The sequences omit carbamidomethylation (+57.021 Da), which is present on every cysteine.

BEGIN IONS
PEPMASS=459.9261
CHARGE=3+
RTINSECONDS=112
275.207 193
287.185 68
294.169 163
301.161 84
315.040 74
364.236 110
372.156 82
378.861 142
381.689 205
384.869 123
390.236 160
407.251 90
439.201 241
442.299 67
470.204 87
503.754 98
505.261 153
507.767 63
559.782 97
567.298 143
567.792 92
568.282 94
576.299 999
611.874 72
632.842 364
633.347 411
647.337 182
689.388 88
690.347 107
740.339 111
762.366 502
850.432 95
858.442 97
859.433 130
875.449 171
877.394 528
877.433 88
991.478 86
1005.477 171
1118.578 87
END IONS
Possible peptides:
1) IIHRPANADDKK, 0.99
Modifications: none; Monoisotopic mass: 1376.7524 Da; Mass error: +2.9 ppm; Bonds covered: 8 of 11; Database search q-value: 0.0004; Observed mass: 1376.756 Da
Identified fragments: 275.207: y2 +KK | 390.236: y3 +D | 505.261: y4 +D | 576.299: y5 +A | 690.347: y6 +N | 858.442: y8 +PA | 507.767: y9 2+ +R | 632.842: y11 2+ +IH | 364.236: b3 +IIH | 567.298: y10-H2O 2+ | 567.792: y10-NH3 2+ | 689.388: precursor 2+ | 407.251: IHR internal | 633.347: y11 2+ M+1

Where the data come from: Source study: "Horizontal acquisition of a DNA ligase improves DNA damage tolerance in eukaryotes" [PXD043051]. The sample was sourced from Adineta vaga. Sample details: material: whole animal soluble protein extract. The enzyme used for digestion was trypsin. Instrument = timsTOF Pro.